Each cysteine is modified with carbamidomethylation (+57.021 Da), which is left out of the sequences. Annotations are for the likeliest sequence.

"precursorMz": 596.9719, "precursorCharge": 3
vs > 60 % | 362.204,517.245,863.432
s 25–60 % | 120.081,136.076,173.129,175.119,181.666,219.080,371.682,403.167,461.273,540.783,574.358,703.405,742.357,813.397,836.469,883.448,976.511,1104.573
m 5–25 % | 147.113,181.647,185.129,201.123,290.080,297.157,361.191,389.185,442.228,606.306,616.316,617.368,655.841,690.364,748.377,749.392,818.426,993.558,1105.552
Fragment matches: y1 = 147.113; y3 = 362.204; y4 = 461.273; y5 = 574.358; y6 = 703.405; y7 = 863.432; y8 = 976.511; y10 = 1104.573; b2 = 219.080; b4 = 389.185; b5 = 517.245; b8 = 742.357; b9 = 813.397; b9-CH4SO = 749.392; a4 = 361.191; internal AI = 185.129; internal CE = 290.080; internal QPA = 297.157; internal ICE = 403.167
Ranking:
1. M[+15.9949]AGLQPAGAICEIVSQK 99%
Modified residues: oxidation on M1
Monoisotopic mass: 1787.8910 Da
Intensity explained: 56%
Cleavages seen: 12 of 16
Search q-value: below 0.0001
Measured neutral mass: 1787.894 Da
Stretches of unproven order: M1-A2, G3-L4, P6-A7, S15-Q16

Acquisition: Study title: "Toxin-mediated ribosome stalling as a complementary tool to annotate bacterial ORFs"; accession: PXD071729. Sample: Mycobacterium tuberculosis H37Rv. Digestion of the proteins employed trypsin. Analysis was carried out on Orbitrap Eclipse.